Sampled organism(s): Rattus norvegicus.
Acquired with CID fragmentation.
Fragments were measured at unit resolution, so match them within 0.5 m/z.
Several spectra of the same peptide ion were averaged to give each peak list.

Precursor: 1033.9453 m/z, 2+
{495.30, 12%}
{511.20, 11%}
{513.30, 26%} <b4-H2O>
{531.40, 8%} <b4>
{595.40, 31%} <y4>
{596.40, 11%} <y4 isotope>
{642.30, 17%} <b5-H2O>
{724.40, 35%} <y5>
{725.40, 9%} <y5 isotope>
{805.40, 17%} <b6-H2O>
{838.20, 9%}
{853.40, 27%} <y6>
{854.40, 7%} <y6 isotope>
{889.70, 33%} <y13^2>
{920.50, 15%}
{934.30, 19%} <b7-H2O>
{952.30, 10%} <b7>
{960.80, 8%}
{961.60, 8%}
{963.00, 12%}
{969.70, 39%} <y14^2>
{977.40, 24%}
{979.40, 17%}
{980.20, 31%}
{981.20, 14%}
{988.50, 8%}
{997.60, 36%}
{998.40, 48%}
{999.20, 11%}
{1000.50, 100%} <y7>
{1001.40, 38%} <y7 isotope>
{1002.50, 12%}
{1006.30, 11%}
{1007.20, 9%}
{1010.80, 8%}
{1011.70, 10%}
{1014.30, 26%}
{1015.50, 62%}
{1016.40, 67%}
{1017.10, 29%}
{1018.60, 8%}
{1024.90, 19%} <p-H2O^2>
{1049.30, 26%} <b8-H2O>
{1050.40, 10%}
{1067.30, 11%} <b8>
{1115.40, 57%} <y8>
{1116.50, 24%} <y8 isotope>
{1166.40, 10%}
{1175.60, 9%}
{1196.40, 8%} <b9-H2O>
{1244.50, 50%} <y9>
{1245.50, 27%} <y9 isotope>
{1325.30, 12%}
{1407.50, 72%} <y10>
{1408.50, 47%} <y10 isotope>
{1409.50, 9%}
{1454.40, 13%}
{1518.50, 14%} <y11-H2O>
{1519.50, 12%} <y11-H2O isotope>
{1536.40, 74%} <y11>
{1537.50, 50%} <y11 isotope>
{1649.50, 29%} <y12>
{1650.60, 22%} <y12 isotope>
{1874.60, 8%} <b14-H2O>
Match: EC[Carbamidomethyl]KIEYEDFEEC[Carbamidomethyl]FLR (prob. 0.99)
Elemental formula: C90H131N21O31S2
Monoisotopic mass: 2065.8761 Da
Matched intensity: 63%
Bonds covered: 11 of 14